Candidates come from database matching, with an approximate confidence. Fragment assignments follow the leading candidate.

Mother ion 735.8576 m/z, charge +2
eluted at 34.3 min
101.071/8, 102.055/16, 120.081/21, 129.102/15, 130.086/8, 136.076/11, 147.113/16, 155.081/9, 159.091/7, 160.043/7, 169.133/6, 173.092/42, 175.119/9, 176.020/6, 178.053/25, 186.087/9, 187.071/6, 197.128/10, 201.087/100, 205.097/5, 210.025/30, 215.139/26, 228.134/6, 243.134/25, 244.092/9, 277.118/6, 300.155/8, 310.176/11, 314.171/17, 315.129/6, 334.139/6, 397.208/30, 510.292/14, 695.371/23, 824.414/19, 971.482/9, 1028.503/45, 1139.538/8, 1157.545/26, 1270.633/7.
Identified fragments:
101.071  Imm-Q
102.055  Imm-E
120.081  Imm-F
129.102  y1-18
130.086  y1-17
136.076  Imm-Y
147.113  y1
173.092  a2
186.087  internal GQ
187.071  internal EG
201.087  b2
205.097  internal GF
215.139  internal EI-28
243.134  internal EI
277.118  internal FE
300.155  internal IEG
310.176  y2
314.171  b3
315.129  internal EGQ
334.139  internal EGF
397.208  y3
510.292  y4
695.371  y6
824.414  y7
971.482  y8
1028.503  y9
1139.538  y10-18
1157.545  y10
1270.633  y11
Peptide: AEIEGFEGQISYK
Confidence: 99%
Alternatives: none
Mods: none
Formula: C66H99N15O23
Mass error: -2.2 ppm
Intensity explained: 81%
Cleavages seen: 10 of 12
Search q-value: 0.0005
Observed mass: 1469.701 Da

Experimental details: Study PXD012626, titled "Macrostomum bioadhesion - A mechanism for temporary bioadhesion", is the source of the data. Species sampled: Macrostomum lignano. Conditions of this sample: strain: DV1; material: adhesive footprints. The peptides result from digestion with trypsin. Acquisition details: instrument Q Exactive, fragmentation HCD.